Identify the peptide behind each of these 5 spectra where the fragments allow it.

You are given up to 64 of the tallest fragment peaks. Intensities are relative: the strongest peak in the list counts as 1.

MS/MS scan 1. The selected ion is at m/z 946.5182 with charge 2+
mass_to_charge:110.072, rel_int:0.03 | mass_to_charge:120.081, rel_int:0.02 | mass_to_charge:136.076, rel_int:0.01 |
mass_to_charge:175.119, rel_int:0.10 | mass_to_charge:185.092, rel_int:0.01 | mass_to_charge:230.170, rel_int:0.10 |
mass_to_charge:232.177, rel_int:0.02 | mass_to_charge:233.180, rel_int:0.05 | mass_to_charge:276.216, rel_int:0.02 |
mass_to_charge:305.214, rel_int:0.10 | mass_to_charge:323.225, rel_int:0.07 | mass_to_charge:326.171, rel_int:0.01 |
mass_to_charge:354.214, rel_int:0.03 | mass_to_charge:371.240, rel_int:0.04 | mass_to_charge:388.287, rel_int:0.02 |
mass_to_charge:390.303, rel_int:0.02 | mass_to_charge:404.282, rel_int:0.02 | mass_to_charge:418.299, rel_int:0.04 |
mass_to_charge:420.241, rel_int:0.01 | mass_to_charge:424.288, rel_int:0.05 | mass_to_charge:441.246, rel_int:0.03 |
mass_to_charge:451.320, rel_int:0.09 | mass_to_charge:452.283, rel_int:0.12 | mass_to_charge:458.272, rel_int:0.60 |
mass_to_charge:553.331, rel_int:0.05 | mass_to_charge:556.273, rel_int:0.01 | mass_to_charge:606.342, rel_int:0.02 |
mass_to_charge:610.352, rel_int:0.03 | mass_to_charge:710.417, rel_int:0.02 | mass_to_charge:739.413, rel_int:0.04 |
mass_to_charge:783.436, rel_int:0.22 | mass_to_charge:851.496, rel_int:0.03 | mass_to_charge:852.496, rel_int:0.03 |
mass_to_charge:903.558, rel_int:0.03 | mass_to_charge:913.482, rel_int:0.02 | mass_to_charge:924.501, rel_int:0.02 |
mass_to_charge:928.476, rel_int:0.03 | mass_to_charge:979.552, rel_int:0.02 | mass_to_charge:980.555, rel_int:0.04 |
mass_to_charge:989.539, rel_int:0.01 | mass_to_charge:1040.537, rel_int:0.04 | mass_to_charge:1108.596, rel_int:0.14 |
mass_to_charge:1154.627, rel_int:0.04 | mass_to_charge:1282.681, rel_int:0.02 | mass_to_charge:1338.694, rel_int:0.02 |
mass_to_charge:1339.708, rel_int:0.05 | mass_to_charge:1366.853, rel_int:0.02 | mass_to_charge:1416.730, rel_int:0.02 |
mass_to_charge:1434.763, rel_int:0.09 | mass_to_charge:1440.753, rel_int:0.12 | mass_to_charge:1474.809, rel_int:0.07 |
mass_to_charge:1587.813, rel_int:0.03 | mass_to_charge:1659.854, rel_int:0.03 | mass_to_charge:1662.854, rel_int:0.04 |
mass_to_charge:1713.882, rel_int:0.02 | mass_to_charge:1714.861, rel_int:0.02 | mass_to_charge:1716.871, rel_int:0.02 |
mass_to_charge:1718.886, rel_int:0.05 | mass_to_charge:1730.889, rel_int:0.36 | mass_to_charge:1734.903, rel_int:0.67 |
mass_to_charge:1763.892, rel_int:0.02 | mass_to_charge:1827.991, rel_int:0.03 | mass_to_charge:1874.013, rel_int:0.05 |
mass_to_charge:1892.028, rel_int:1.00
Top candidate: [+304.2071]-FTGQLQEPLDSPVR via the M+1 peak (very strong, 99%)
Mods: a TMTpro tag on the N-terminus | Theoretical neutral mass: 1890.0172 Da | Bonds covered: 9 of 13 | Observed mass: 1891.022 Da (M+1 peak)
Interpreted peaks:
120.081,F immonium
175.119,y1
305.214,intact tag
326.171,int PLD
354.214,y3-NH3
371.240,y3
424.288,a1
441.246,y4-NH3
452.283,b1
458.272,y4
553.331,b2
556.273,y5-NH3
610.352,b3
783.436,y7
851.496,b5
852.496,b5 isotope
979.552,b6
980.555,b6 isotope
1040.537,y9
1108.596,b7
1338.694,y12
1339.708,y12 isotope
1416.730,b10-NH3

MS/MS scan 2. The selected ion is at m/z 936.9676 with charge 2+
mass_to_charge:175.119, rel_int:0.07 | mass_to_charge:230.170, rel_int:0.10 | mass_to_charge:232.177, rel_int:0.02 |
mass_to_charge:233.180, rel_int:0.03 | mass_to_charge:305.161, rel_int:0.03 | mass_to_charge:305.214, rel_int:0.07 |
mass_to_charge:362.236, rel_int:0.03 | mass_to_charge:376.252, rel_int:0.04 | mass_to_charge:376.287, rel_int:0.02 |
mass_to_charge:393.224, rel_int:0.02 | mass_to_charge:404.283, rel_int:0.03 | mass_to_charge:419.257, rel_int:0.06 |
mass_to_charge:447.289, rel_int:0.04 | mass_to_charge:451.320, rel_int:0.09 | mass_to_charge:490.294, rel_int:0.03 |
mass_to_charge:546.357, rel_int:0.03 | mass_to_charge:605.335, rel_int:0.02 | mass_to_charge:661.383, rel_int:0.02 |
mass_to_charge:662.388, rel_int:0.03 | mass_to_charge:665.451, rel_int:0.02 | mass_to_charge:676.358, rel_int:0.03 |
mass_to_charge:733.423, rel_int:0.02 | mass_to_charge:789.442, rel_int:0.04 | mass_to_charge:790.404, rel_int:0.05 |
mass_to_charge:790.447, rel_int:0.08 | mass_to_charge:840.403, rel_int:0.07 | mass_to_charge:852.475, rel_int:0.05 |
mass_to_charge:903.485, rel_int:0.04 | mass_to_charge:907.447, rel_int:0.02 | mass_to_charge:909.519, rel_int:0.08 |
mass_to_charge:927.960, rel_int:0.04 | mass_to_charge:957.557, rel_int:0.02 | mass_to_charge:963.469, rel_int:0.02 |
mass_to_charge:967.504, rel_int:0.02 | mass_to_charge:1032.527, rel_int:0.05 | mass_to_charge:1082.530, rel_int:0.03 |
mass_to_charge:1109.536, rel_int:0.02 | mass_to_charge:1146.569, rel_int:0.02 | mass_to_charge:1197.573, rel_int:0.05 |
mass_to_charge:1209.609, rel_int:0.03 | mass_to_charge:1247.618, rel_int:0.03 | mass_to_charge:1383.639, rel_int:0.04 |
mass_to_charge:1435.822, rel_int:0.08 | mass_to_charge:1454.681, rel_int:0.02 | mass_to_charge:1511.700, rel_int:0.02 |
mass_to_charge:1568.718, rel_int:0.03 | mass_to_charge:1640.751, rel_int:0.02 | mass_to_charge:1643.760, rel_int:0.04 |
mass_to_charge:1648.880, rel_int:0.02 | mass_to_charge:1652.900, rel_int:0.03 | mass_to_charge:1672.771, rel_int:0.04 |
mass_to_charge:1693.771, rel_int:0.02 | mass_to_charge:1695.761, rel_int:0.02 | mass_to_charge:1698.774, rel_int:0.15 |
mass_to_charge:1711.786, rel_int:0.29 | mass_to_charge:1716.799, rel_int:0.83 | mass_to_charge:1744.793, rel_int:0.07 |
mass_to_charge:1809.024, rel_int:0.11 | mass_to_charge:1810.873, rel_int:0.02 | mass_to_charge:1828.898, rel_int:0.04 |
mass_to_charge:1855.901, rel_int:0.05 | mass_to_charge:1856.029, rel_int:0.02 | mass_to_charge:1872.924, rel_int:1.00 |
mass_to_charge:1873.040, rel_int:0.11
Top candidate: [+304.2071]-GGAGENLENTMTAFR via the M+1 peak (strong, 90%)
Mods: a TMTpro tag on the N-terminus | Theoretical neutral mass: 1870.9168 Da | Bonds covered: 11 of 14 | Observed mass: 1871.921 Da (M+1 peak)
Interpreted peaks:
175.119,y1
305.161,y2-NH3
305.214,intact tag
362.236,b1
393.224,y3
419.257,b2
490.294,b3
676.358,b5
790.404,b6
840.403,y7
903.485,b7
927.960,precursor-NH3 2+
1032.527,b8
1082.530,y9
1146.569,b9
1247.618,b10

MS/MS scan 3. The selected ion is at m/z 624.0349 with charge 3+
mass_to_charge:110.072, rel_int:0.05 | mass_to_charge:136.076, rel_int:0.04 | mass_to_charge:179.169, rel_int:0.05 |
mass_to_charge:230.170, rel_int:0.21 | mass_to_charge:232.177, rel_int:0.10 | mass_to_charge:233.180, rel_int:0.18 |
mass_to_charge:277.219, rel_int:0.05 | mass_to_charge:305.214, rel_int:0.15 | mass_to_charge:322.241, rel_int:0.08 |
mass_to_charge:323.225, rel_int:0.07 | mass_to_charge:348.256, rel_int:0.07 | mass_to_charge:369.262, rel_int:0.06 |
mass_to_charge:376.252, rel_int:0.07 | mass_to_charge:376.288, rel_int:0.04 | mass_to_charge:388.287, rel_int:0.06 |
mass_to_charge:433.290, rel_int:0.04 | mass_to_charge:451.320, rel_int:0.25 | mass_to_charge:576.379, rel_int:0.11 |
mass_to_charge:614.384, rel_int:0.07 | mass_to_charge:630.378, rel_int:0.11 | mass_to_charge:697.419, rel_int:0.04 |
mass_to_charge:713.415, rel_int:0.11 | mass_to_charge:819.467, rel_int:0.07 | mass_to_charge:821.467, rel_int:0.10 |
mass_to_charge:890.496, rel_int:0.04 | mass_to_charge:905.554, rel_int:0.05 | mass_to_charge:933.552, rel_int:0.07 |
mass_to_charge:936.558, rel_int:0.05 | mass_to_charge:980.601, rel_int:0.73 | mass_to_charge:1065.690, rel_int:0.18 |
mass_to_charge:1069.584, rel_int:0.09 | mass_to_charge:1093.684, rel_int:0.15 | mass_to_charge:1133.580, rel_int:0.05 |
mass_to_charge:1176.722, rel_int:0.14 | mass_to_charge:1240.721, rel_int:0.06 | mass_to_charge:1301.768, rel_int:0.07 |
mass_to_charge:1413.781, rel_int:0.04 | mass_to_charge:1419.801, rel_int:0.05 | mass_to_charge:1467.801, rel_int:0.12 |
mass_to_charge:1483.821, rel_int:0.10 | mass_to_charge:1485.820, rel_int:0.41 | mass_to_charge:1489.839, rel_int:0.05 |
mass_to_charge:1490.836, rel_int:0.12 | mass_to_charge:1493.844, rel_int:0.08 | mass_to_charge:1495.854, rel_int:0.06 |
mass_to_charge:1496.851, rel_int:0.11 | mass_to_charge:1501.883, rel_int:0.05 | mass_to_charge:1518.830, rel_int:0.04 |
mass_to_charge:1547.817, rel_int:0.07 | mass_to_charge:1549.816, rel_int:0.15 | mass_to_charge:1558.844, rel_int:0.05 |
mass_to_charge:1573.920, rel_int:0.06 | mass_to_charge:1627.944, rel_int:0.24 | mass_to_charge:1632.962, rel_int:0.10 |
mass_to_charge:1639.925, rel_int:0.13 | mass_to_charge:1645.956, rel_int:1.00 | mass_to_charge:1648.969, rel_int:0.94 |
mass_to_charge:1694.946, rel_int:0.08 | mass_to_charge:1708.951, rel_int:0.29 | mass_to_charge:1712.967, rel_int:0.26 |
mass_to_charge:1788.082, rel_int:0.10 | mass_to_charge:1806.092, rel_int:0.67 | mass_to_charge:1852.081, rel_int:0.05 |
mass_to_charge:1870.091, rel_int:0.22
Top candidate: [+304.2071]-K[+304.2071]GADIM[+31.9898]YK[+304.2071] (strong, 90%)
Mods: a TMTpro tag on the N-terminus, a TMTpro tag on K1, dioxidation on M6 and a TMTpro tag on K8 | Theoretical neutral mass: 1869.0852 Da | Bonds covered: 6 of 7 | Observed mass: 1869.083 Da
Interpreted peaks:
136.076,Y immonium
305.214,intact tag
369.262,b1 2+
433.290,b3 2+
451.320,y1
614.384,y2
890.496,y4
980.601,b4
1065.690,a5
1093.684,b5
1133.580,y7
1870.091,precursor

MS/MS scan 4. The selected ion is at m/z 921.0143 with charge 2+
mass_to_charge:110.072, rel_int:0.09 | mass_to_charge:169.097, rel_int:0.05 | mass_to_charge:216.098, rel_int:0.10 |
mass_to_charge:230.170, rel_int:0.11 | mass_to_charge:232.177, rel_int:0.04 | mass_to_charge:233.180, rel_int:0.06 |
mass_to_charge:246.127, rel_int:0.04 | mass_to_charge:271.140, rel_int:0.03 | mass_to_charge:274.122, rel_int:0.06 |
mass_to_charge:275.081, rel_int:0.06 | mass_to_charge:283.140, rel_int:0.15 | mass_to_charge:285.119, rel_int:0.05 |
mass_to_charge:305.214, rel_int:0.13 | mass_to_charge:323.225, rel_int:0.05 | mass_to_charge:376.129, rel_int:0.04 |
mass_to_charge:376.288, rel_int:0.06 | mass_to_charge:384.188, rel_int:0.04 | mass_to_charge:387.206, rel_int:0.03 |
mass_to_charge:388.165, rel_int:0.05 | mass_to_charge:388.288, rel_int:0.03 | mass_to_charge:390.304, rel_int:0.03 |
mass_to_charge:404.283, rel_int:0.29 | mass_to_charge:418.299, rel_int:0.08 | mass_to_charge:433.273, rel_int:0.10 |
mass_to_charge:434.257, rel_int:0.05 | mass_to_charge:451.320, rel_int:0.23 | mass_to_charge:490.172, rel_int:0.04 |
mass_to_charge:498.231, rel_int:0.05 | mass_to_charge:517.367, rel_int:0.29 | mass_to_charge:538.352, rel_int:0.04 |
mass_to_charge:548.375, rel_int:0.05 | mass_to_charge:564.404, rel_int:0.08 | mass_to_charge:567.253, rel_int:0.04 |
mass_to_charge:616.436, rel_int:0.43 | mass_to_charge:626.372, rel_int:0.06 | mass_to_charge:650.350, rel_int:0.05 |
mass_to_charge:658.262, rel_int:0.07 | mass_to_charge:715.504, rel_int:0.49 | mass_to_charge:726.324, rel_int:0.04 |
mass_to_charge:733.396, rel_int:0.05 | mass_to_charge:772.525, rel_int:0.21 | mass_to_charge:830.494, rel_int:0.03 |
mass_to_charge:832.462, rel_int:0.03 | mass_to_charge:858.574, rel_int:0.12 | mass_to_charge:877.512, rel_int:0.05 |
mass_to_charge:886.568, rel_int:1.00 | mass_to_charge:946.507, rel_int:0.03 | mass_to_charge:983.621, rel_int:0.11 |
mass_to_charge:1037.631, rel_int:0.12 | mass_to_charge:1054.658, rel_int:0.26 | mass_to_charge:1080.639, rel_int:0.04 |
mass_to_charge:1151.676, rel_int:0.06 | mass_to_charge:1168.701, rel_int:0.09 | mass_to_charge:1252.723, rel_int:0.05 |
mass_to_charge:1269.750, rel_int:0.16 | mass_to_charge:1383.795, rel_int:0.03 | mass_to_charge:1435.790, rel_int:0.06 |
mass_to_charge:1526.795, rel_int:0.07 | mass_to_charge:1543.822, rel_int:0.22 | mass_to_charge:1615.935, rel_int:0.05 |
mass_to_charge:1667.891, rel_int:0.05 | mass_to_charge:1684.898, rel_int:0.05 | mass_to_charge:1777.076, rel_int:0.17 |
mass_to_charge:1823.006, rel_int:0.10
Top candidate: [+304.2071]-QWNVNW[+15.9949]EIK[+304.2071] (weak, 40%)
Observed mass: 1840.014 Da
Interpreted peaks:
305.214,intact tag
433.273,b1
451.320,y1
564.404,y2
733.396,b3
832.462,b4
877.512,y4-H2O
946.507,b5

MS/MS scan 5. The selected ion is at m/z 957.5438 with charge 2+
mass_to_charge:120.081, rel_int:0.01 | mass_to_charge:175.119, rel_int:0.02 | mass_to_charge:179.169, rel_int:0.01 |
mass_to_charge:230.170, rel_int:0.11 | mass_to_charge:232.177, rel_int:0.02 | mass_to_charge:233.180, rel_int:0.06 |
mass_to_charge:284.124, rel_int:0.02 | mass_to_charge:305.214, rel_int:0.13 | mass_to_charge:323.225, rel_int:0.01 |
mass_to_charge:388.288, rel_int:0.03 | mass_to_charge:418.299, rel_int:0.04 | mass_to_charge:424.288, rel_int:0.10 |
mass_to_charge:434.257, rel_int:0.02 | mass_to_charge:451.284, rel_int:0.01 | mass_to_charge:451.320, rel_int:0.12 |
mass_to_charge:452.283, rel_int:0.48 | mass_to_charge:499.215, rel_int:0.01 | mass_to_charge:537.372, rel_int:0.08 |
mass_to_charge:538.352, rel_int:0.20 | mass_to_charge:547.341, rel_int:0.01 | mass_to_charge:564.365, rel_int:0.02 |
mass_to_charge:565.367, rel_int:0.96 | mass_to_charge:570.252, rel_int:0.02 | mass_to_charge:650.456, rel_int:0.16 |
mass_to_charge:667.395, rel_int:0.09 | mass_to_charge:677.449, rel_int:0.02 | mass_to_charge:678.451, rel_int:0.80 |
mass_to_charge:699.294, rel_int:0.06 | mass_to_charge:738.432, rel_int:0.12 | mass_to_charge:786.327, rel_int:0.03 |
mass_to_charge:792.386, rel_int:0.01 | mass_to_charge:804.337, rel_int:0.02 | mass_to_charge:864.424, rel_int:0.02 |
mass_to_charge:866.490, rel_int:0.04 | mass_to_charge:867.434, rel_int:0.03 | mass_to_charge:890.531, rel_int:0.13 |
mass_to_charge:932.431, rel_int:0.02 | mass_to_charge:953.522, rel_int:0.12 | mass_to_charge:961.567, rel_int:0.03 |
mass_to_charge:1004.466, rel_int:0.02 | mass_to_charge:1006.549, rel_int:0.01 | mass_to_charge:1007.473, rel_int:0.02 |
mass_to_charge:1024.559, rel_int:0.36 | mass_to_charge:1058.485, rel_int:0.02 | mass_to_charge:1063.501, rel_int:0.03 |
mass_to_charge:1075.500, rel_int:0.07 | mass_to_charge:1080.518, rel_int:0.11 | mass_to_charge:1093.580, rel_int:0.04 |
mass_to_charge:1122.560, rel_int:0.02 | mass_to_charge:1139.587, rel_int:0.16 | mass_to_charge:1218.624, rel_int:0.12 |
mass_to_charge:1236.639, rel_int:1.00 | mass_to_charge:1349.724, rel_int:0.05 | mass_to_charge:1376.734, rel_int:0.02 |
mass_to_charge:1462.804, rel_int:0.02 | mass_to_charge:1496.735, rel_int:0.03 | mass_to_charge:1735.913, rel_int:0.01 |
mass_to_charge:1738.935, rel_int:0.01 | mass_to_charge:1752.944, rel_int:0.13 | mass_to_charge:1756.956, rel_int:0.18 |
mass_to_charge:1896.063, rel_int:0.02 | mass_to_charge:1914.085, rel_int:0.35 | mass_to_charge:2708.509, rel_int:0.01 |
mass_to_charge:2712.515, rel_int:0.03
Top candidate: [+304.2071]-FLIPN[+0.9840]ASQAESK[+304.2071] (very strong, 99%)
Mods: a TMTpro tag on the N-terminus, deamidation on N5 and a TMTpro tag on K12 | Theoretical neutral mass: 1913.0755 Da | Bonds covered: 11 of 11 | Observed mass: 1913.073 Da
Interpreted peaks:
120.081,F immonium
284.124,int PN[+0.9840]A
305.214,intact tag
424.288,a1
451.320,y1
452.283,b1
499.215,int PN[+0.9840]ASQ
537.372,a2
538.352,y2
565.367,b2
570.252,int PN[+0.9840]ASQA
650.456,a3
667.395,y3
678.451,b3
738.432,y4
866.490,y5
890.531,b5
953.522,y6
961.567,b6
1006.549,y7-H2O
1024.559,y7
1122.560,y8-NH3
1139.587,y8
1218.624,y9-H2O
1236.639,y9
1349.724,y10
1376.734,b10
1462.804,y11
1914.085,precursor

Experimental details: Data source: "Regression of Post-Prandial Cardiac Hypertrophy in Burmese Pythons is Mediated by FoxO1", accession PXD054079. The sample comes from Python bivittatus. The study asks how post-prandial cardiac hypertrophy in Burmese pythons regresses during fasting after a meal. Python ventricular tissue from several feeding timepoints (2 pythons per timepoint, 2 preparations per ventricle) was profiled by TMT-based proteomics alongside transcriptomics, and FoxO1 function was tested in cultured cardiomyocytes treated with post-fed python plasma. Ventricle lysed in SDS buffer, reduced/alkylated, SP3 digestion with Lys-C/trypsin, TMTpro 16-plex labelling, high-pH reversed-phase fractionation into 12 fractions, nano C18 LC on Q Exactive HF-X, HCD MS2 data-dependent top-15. The digesting enzyme was trypsin. Acquired on Q Exactive HF-X. Fragment peaks have been charge-reduced to 1+ wherever their charge could be determined.